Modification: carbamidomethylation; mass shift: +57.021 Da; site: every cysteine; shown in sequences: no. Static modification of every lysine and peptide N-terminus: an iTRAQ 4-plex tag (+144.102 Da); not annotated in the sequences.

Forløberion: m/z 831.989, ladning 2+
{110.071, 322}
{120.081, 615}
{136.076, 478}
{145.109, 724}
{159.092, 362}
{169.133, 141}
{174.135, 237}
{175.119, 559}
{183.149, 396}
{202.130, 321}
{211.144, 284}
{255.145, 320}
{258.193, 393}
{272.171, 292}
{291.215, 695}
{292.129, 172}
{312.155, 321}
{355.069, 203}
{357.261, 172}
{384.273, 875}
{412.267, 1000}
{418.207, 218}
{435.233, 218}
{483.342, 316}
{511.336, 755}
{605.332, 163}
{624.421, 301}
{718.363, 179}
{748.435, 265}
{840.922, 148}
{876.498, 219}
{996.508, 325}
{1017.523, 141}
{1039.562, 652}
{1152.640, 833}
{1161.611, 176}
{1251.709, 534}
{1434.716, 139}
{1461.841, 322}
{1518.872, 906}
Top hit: GPIVIYQTLVYPR (confidence 0.99)
Modifications: only the fixed ones
Monoisotopic mass: 1661.9627 Da
Share of listed intensity explained: 66%
Protein: Tripartite motif-containing protein 42 (Trim42, Q9D2H5)
Location: 605-617
Protein's organism: Mus musculus
Termini: one end was not made by the enzyme
Order not shown by the fragments: P2-I3, T8-V10
Fragment assignments:
136.08: immonium Y
145.11: intact tag
174.14: a1
175.12: y1
183.15: int. PI-CO
202.13: b1
211.14: int. PI
255.15: y2-NH3
272.17: y2
292.13: int. YQ
384.27: a3
412.27: b3
418.21: y3-NH3
435.23: y3
483.34: a4
511.34: b4
624.42: b5
748.44: y6
876.50: y7
1039.56: y8
1152.64: y9
1251.71: y10
1461.84: y12

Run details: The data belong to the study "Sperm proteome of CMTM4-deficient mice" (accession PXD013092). The sample analysed here came from Mus musculus. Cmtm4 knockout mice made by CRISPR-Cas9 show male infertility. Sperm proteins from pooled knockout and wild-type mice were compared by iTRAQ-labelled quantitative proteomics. Sample details: material: sperm; itraq mix: Cmtm4 knockout and wild type. Proteolysis: trypsin. Mass spectrometer: Q Exactive.